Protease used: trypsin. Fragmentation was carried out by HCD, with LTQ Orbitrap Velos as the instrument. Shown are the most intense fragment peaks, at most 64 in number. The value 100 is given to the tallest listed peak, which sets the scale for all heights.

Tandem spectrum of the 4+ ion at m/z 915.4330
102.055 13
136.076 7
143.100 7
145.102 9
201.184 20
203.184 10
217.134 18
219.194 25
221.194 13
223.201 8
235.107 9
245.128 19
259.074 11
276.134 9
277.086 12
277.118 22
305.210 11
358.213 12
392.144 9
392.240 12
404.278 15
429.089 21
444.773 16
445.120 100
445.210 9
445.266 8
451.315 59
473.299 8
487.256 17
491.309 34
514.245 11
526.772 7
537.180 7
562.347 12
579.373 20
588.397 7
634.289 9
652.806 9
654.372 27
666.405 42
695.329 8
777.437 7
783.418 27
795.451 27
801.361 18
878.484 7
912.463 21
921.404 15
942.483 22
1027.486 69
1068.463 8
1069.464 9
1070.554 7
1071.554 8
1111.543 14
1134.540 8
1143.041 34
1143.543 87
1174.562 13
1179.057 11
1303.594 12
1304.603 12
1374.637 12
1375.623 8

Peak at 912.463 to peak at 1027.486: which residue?
The interval measures 115.023 and matches aspartate (D), residue mass 115.027.

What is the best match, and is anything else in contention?
[iTRAQ8plex]-SVYEEDFEAPFLEM[Oxidation]SAEFFQM[Oxidation]ESQK[iTRAQ8plex] (prob. 0.99)

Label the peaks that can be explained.
102.055 imm(E), 136.076 imm(Y), 217.134 internal-PF-CO, 245.128 internal-PF, 259.074 internal-EM[Oxidation]-H2O, 276.134 internal-FQ, 277.086 internal-EM[Oxidation], 277.118 internal-FE, 305.210 intact tag, 358.213 internal-PFL, 392.144 internal-EDF, 392.240 b(1), 445.210 internal-FEAP, 451.315 y(1), 473.299 b(2)-H2O, 487.256 internal-PFLE, 491.309 b(2), 526.772 y(6)-H2O^2, 537.180 internal-YEED, 562.347 y(2)-NH3, 579.373 y(2), 634.289 internal-PFLEM[Oxidation], 654.372 b(3), 666.405 y(3), 777.437 y(4)-H2O, 783.418 b(4), 795.451 y(4), 878.484 y(5)-CH4SO, 912.463 b(5), 942.483 y(5), 1027.486 b(6), 1070.554 y(6), 1071.554 y(6) isotope, 1134.540 y(16)-NH3^2, 1143.041 y(16)^2, 1143.543 y(16)^2 isotope, 1174.562 b(7), 1303.594 b(8), 1304.603 b(8) isotope, 1374.637 b(9), 1375.623 b(9) isotope

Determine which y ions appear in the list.
y1, y2, y3, y4, y5, y6 and y16.

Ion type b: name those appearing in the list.
b1, b2, b3, b4, b5, b6, b7, b8 and b9.

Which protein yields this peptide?
Cullin-3 (Cul3, B5DF89, Rattus norvegicus), residues 199 to 223.